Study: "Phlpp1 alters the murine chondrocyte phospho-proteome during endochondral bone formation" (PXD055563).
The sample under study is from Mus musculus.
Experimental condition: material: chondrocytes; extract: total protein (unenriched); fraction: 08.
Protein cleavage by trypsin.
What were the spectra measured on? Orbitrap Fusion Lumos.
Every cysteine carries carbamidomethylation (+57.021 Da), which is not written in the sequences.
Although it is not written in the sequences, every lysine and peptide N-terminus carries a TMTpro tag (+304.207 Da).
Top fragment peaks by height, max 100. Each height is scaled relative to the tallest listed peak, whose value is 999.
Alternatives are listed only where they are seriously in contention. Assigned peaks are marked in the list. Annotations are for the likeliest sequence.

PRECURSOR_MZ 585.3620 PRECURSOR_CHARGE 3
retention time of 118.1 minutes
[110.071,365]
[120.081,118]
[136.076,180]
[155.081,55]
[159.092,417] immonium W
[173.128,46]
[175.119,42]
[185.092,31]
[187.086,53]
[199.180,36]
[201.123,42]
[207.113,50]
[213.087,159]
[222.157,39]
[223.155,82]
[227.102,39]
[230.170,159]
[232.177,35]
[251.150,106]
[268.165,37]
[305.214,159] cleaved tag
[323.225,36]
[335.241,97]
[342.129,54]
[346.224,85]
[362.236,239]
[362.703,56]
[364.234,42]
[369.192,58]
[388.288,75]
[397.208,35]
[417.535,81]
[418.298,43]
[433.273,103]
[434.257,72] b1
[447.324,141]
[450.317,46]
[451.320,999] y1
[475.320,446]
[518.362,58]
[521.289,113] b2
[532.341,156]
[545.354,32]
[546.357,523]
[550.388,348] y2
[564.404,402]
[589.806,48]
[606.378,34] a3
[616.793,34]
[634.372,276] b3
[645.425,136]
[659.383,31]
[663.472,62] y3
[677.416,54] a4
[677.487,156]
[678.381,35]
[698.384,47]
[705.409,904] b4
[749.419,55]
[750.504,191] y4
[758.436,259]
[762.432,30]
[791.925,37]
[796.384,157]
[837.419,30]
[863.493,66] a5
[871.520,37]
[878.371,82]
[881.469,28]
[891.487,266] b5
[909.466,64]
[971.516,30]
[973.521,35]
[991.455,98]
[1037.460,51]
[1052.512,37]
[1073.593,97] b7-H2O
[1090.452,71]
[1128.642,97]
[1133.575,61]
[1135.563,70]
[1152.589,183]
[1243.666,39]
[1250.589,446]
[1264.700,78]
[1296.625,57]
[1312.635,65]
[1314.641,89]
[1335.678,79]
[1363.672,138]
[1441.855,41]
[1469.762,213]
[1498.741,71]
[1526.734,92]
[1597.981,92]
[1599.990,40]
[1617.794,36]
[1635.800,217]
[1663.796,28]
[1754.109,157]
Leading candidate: ESLAWLSLVK (0.99)
Explained intensity: 32%; Bonds covered: 9 of 9; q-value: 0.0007; From protein: Deoxyribose-phosphate aldolase (Dera, Q91YP3); Location: 264-273; Species: Mus musculus